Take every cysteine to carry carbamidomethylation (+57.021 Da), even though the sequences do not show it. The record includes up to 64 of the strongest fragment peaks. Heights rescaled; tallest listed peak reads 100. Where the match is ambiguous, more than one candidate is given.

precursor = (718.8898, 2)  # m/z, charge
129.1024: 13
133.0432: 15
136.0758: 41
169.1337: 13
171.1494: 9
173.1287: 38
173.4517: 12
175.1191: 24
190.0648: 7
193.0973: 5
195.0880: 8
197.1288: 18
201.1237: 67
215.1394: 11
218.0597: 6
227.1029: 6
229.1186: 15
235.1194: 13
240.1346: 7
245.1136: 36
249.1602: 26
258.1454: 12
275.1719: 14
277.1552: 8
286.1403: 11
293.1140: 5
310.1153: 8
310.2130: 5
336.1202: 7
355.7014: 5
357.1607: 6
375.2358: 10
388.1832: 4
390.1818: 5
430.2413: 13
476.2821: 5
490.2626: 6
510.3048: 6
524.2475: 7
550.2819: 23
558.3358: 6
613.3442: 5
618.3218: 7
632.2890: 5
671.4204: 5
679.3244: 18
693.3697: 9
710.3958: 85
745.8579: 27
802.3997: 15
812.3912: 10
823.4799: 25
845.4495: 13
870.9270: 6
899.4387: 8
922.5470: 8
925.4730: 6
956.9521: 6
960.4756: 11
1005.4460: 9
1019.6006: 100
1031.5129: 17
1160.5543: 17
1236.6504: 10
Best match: SLGCPVLPHSLTR (confidence 0.99)
Modified residues: only the fixed ones; Chemical formula: C62H105N19O18S; Calculated mass: 1435.7606 Da; Error: +3.1 ppm; Bond coverage: 9 of 12; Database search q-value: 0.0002; Taxon: Fusobacterium nucleatum; Precursor neutral mass: 1435.765 Da; Order not fixed by the main ion series: S1-L2, S10-T12
Annotation: 1019.60 -> y9, 710.40 -> y6, 201.12 -> b2, 173.13 -> a2, 823.48 -> y7, 175.12 -> y1, 197.13 -> int. PV, 133.04 -> immonium C(cam), 235.12 -> int. PH, 169.13 -> int. PV-CO, 258.15 -> b3, 215.14 -> int. LT, 1236.65 -> y11, 693.37 -> y6-NH3, 922.55 -> y8, 240.13 -> b3-H2O, 190.06 -> int. GC-CO, 357.16 -> int. CPV, 218.06 -> int. GC, 510.30 -> y9(2+), 476.28 -> y4, 355.70 -> y6(2+), 613.34 -> y5, 310.21 -> int. PVL

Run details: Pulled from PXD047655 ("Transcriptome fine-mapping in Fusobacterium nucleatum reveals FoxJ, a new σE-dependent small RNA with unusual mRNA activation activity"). Sampled organism(s): Fusobacterium nucleatum subsp. nucleatum ATCC 23726. Recorded for this sample: strain: ATCC 23726; material: cells; genome: NZ_CP028109.1. Enzyme: trypsin. The instrument was Orbitrap Fusion, and the fragmentation method was HCD.